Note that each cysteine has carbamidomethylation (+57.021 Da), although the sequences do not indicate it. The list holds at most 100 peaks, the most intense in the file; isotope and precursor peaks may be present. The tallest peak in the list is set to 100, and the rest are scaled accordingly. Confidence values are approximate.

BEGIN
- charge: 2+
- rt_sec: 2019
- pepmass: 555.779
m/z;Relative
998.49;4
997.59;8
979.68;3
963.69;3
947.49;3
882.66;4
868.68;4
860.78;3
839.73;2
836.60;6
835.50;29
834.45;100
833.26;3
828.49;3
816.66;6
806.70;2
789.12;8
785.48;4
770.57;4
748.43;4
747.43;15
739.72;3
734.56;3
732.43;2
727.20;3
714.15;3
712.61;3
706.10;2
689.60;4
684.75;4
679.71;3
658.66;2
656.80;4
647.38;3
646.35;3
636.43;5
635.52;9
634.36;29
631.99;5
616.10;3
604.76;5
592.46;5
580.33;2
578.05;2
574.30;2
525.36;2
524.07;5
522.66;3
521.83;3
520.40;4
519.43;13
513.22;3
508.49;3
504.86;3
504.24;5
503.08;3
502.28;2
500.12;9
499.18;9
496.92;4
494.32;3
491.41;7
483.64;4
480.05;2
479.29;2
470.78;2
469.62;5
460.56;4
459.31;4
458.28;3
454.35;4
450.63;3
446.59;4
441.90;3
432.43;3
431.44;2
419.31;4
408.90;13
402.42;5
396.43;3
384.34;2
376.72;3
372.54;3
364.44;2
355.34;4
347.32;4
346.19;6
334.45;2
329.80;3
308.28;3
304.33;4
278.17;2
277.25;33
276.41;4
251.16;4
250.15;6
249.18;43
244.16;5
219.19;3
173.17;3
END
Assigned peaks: 244.16 [y_2 +PK], 519.43 [y_4 +M[Oxidation]Q], 634.36 [y_5 +D], 747.43 [y_6 +L], 834.45 [y_7 +S], 997.59 [y_8 +Y], 499.18 [y_8^2], 277.25 [b_2 +IY], 592.46 [b_5 +SLD], 502.28 [y_4-NH3], 408.90 [y_7-H2O^2], 459.31 [b_4-H2O], 947.49 [b_8-NH3], 249.18 [a_2], 520.40 [y_4 isotope], 635.52 [y_5 isotope], 748.43 [y_6 isotope], 835.50 [y_7 isotope], 998.49 [y_8 isotope]
Call: IYSLDM[Oxidation]QPK
Confidence: 99%
Molecular formula: C49H79N11O16S | Monoisotopic mass: 1109.5427 Da | Intensity explained: 54% | Bonds covered: 6 of 8 | Neutral mass: 1109.543 Da | Residues whose order the peaks leave open: M6-Q7, P8-K9

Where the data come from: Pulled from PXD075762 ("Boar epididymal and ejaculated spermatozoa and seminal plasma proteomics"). Derived from Sus scrofa domesticus. SDS protein extraction, SDS-PAGE (4-20%) cut into 20 bands, in-gel digestion, C18 zip-tip cleanup; nanoLC (PepMap C18 50 cm, 90 min gradient) on LTQ Orbitrap Velos, positive DDA top-20 CID. Sample conditions: strain: Pietrain; material: epididymal spermatozoa; health: mature fertile; fraction: gel band 17; extract: SDS extraction, SDS-PAGE in-gel tryptic digest. Protease: trypsin. Fragmentation by CID; spectra measured on LTQ Orbitrap Velos. Expect fragment mass errors of up to 0.5 m/z.